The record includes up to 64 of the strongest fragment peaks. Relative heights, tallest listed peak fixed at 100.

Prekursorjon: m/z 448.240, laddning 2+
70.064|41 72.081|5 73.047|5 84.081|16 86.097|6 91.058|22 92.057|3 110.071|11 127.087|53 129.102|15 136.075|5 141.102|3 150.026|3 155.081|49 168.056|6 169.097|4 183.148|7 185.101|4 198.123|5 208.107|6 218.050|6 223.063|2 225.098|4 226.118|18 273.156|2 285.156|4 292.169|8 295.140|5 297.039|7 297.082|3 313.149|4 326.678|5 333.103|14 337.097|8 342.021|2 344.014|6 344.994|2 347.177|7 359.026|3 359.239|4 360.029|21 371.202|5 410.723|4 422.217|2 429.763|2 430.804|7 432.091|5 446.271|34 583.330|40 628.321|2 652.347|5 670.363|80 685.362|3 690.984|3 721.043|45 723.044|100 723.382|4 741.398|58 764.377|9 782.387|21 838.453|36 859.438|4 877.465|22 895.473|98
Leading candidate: GPASHSRAL (confidence 99%)
Monoisotopic mass: 894.4672 Da | Backbone bonds with an ion: 8 of 8 | Protein match: Raftlin (RFTN1, Q14699) | Residues: 539-547 | Organism: Homo sapiens | Precursor neutral mass: 894.465 Da | Stretches of unproven order: none
Annotated peaks: 359.239 = y(3) | 446.271 = y(4) | 583.330 = y(5) | 292.169 = y(5)(2+) | 670.363 = y(6) | 741.398 = y(7) | 371.202 = y(7)(2+) | 838.453 = y(8) | 155.081 = b(2) | 226.118 = b(3) | 313.149 = b(4) | 347.177 = b(7)(2+) | 764.377 = b(8) | 652.347 = y(6)-H2O | 326.678 = y(6)-H2O(2+) | 723.382 = y(7)-H2O | 410.723 = y(8)-H2O(2+) | 208.107 = b(3)-H2O | 295.140 = b(4)-H2O | 127.087 = a(2) | 198.123 = a(3) | 285.156 = a(4) | 895.473 = precursor | 141.102 = int. PA-CO | 169.097 = int. PA | 225.098 = int. SH | 70.064 = immonium P | 86.097 = immonium L/I | 110.071 = immonium H

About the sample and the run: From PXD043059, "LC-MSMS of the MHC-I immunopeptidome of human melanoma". The biological source of the sample is Homo sapiens. Sample conditions: extract: MHC class I immunoprecipitated peptides. No enzymatic digestion preceded the measurement of these peptides. Acquisition instrument: orbitrap.